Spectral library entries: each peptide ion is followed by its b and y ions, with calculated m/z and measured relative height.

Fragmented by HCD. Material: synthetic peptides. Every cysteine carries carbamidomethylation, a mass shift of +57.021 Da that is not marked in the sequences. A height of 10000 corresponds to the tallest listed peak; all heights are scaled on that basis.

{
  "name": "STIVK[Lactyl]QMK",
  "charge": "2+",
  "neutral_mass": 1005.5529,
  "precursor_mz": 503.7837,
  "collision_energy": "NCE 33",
  "x": [705.396, 606.328, 818.480, 189.087, 406.212, 278.153, 147.113, 302.171, 409.744, 353.202, 919.528, 401.239, 601.356, 365.211, 303.668],
  "ab": [10000, 8081, 5474, 2778, 1854, 1051, 868, 786, 427, 425, 271, 197, 112, 44, 31],
  "annotation": ["y5+", "y4+", "y6+", "b2+", "y3+", "y2+", "y1+", "b3+", "y6++", "y5++", "y7+", "b4+", "b5+", "b6++", "y4++"]
}

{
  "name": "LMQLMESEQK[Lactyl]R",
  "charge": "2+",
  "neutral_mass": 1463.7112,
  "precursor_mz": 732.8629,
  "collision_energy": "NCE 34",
  "x": [979.451, 1092.535, 848.411, 373.190, 719.368, 175.119, 1220.594, 245.132, 503.294, 632.336, 375.235, 486.274, 1351.634, 962.432],
  "ab": [10000, 7715, 7197, 5620, 5254, 4766, 3223, 2324, 1919, 1611, 1055, 883, 701, 275],
  "annotation": ["y7+", "y8+", "y6+", "b3+", "y5+", "y1+", "y9+", "b2+", "y3+", "y4+", "y2+", "b4+", "y10+", "b8+"]
}

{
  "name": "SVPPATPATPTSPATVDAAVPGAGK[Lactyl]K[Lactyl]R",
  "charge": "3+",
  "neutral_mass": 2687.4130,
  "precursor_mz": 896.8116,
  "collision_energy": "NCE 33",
  "x": [857.484, 429.246, 822.436, 553.298, 956.552, 175.119, 760.431, 1027.589, 1213.654, 1107.568, 632.373, 1098.627, 1590.801, 187.108, 1204.621, 1275.658, 284.160, 721.388, 703.410, 375.235, 1020.536, 1376.706, 1157.600],
  "ab": [10000, 2272, 962, 936, 911, 871, 763, 572, 521, 409, 373, 273, 190, 170, 161, 154, 138, 132, 130, 128, 126, 121, 109],
  "annotation": ["y7+", "y7++", "b9+", "b6+", "y8+", "y1+", "y6+", "y9+", "y11+", "b12+", "y4+", "y10+", "b17+", "b2+", "b13+", "b14+", "b3+", "b8+", "y5+", "y2+", "b11+", "b15+", "b25++"]
}

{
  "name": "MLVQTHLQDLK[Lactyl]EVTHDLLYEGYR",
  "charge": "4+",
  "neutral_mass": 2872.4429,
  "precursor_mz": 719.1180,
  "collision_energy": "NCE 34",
  "x": [1028.505, 245.132, 1266.611, 1165.564, 913.478, 687.310, 395.204, 583.285, 801.404, 800.394, 877.113, 1082.550, 767.722, 1365.680, 1201.603, 961.978, 1151.079, 1026.008, 524.246, 747.865, 914.808, 1494.722, 175.119, 904.465, 847.923, 633.809, 1037.536, 1066.535, 844.091, 683.344, 1265.632, 344.200, 980.993, 1179.619, 1694.838, 900.451, 710.365, 684.341, 338.182, 533.771, 472.259],
  "ab": [10000, 9927, 8330, 7856, 7407, 6899, 6060, 5640, 5542, 5508, 5308, 4724, 4270, 3623, 3396, 3130, 3130, 3020, 3015, 2842, 2563, 2515, 2491, 2444, 2439, 2050, 1622, 1531, 1433, 1329, 1262, 1142, 947, 662, 643, 617, 524, 475, 460, 432, 383],
  "annotation": ["y8+", "b2+", "y10+", "y9+", "y7+", "y5+", "y3+", "y9++", "y19+++", "y6+", "y21+++", "y17++", "y18+++", "y11+", "y19++", "y15++", "y18++", "y16++", "y4+", "y12++", "y22+++", "y12+", "y1+", "y14++", "y13++", "y10++", "b17++", "b9+", "y20+++", "y11++", "y20++", "b3+", "b16++", "b10+", "y13+", "b22+++", "b6+", "y16+++", "y2+", "b9++", "b4+"]
}